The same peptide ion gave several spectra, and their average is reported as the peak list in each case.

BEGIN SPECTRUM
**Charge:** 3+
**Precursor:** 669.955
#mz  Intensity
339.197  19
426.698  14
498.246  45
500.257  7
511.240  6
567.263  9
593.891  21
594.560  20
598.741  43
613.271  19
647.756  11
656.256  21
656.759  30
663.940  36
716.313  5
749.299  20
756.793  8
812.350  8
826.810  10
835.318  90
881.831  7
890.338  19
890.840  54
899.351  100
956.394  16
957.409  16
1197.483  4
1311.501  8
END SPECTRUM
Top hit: PIQGDWN(deam)GAGC(cam)HTN(deam)YSTK - very likely, 90%
PTMs: deamidation on N7, carbamidomethylation on C11 and deamidation on N14
Elemental formula: C85H122N24O31S
Monoisotopic mass: 2006.8429 Da
Intensity explained: 81%
Protein: Glutamine synthetase, chloroplastic (GLN2, P25462)
Assigned peaks:
b3	339.197
y4	498.246
b5	511.240
y11++	598.741
y5	613.271
b12++	647.756
y12++	656.256
y12++ M+1	656.759
precursor-H2O+++	663.940
y13++	749.299
b7	812.350
y15-NH3++	826.810
y15++	835.318
y16-H2O++	890.338
y16-NH3++	890.840
y16++	899.351
y12	1311.501

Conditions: Sample source (organism): Zea mays. Which fragmentation method? CID.